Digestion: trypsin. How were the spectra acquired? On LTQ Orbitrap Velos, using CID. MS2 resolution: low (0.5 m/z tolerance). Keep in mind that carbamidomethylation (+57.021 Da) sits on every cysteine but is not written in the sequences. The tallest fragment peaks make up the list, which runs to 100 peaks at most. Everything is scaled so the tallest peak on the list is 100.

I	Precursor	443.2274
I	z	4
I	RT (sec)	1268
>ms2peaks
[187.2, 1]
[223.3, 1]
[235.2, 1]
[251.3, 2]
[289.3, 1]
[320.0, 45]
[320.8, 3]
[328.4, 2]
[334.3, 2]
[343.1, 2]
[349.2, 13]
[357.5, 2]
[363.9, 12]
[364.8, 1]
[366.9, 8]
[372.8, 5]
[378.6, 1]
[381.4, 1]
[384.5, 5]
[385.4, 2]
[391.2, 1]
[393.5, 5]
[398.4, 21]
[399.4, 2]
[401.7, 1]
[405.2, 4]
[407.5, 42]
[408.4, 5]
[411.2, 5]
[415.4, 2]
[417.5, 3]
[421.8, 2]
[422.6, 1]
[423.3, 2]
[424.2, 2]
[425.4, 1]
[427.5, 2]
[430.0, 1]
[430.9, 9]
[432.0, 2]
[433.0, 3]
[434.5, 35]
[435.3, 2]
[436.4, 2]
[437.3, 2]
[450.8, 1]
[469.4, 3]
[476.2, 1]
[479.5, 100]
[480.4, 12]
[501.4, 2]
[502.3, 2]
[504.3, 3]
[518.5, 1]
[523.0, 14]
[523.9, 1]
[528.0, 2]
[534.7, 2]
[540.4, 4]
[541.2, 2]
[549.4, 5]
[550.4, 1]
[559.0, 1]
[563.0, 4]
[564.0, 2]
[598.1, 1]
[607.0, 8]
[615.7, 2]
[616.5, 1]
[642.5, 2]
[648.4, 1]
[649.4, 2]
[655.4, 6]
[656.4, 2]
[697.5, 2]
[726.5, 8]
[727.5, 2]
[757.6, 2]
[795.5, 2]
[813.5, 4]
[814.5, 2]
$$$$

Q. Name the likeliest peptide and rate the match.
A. HIAFADASPFGNGRPGR
Estimated confidence: 0.99

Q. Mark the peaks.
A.
mz,ion
430.9,y8++
479.5,y9++
320.0,y9+++
523.0,y10++
349.2,y10+++
469.4,b4
540.4,b5
655.4,b6
726.5,b7
363.9,b7++
813.5,b8
407.5,b8++
398.4,b8-H2O++
541.2,b5 isotope
727.5,b7 isotope
814.5,b8 isotope

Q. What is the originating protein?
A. Small ribosomal subunit protein uS4 (LINF_070012400, A0A6L0XRV2), residues 154 to 170.

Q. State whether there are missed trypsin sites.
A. Zero.

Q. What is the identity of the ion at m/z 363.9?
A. That's b7++ at m/z 363.9, in other words the first 7 residues (HIAFADA), charge 2+.

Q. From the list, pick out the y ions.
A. y8, y9 and y10.